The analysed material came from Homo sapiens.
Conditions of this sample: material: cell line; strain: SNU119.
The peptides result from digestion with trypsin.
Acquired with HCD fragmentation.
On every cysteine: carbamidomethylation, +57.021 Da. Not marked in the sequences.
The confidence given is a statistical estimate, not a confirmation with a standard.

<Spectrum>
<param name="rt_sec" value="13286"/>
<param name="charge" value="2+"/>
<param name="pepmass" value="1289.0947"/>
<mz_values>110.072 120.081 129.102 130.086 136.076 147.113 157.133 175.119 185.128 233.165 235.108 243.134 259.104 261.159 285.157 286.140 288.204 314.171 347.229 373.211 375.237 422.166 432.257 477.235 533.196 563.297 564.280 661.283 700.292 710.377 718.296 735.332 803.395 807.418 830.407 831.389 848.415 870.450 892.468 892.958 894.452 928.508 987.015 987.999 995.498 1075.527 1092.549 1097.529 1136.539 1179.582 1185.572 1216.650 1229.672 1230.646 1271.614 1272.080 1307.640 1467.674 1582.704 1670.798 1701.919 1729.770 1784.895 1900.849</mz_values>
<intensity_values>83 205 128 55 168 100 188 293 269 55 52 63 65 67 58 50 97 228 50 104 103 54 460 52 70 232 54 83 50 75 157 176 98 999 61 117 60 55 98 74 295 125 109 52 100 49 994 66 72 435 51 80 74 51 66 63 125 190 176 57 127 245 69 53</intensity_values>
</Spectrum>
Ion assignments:
- 175.119: y1
- 288.204: y2
- 375.237: y3
- 432.257: y4
- 563.297: y5
- 807.418: y7
- 894.452: y8
- 1092.549: y10
- 1179.582: y11
- 1307.640: y12
- 1467.674: y13
- 1729.770: y15
- 185.128: b2
- 314.171: b3
- 477.235: b4
- 735.332: b7
- 848.415: b8
- 1075.527: y10-NH3
- 661.283: b6-NH3
- 830.407: b8-H2O
- 831.389: b8-NH3
- 157.133: a2
- 233.165: internal-IF-CO
- 243.134: internal-LE
- 259.104: internal-SNG
- 261.159: internal-IF
- 285.157: internal-NGI
- 286.140: internal-SPT
- 422.166: internal-YSNG
- 120.081: F immonium
- 136.076: Y immonium
Top candidate: ALEYSNGIFDCQSPTSPFMGSLR
Match confidence: 0.99
PTMs: only the fixed ones; Chemical formula: C112H169N29O37S2; Theoretical neutral mass: 2576.1676 Da; Explained intensity: 71%; Backbone bonds with an ion: 16 of 22; From protein: Liprin-beta-1 (PPFIBP1, Q86W92); Location: 25-47; Taxon: Homo sapiens; Measured neutral mass: 2576.175 Da